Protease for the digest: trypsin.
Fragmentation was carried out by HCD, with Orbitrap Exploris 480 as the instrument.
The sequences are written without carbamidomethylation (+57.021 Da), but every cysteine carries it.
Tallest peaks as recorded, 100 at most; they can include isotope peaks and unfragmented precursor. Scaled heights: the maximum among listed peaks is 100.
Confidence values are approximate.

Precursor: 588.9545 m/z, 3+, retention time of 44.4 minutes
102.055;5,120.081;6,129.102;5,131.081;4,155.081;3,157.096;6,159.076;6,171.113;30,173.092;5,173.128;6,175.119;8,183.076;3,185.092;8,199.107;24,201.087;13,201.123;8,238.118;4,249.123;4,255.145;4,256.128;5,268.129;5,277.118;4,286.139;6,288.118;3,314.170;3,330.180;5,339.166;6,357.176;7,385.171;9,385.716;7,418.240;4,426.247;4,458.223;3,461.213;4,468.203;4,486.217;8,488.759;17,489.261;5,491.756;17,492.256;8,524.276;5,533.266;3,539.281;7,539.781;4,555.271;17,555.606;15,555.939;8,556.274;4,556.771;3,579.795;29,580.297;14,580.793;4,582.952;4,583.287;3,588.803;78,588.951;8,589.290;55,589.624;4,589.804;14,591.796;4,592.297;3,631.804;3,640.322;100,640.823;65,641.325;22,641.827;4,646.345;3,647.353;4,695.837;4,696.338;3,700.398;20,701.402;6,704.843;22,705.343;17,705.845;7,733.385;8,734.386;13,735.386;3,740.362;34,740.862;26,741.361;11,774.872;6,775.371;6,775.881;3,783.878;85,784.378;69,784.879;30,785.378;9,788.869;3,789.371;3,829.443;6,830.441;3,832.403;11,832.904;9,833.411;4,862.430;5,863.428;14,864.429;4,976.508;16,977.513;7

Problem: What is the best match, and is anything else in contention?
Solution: TPSAEPAEPDRENVPR
Confidence: near certain
Other contenders: none found

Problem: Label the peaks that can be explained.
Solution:
175.12: y1
385.72: y6²⁺
491.76: y8²⁺
591.80: y10²⁺
640.32: y11²⁺
704.84: y12²⁺
740.36: y13²⁺
783.88: y14²⁺
832.40: y15²⁺
555.27: y15³⁺
199.11: b2
286.14: b3
357.18: b4
486.22: b5
255.15: y2-NH3
631.80: y11-NH3²⁺
695.84: y12-H2O²⁺
774.87: y14-H2O²⁺
268.13: b3-H2O
339.17: b4-H2O
468.20: b5-H2O
171.11: a2
458.22: a5
582.95: parent-H2O³⁺
588.95: parent³⁺
131.08: int. SA-CO
157.10: int. PS-CO
159.08: int. SA
185.09: int. PS
238.12: int. PSA-H2O
256.13: int. PSA
288.12: int. SAE
385.17: int. PSAE
102.06: imm(E)
492.26: y8²⁺ isotope
555.61: y15³⁺ isotope
555.94: y15³⁺ 2nd isotope
556.27: y15³⁺ 3rd isotope
583.29: parent-H2O³⁺ isotope
592.30: y10²⁺ isotope
640.82: y11²⁺ isotope
641.33: y11²⁺ 2nd isotope
641.83: y11²⁺ 3rd isotope
696.34: y12-H2O²⁺ isotope
705.34: y12²⁺ isotope
705.85: y12²⁺ 2nd isotope
740.86: y13²⁺ isotope
741.36: y13²⁺ 2nd isotope
775.37: y14-H2O²⁺ isotope
784.38: y14²⁺ isotope
784.88: y14²⁺ 2nd isotope
785.38: y14²⁺ 3rd isotope
832.90: y15²⁺ isotope
833.41: y15²⁺ 2nd isotope
Likely also present: EALESLDKDR (2+, m/z 588.30): b2 201.09, b3 314.17, y3 418.24, y4 533.27, y6 733.39, y7 862.43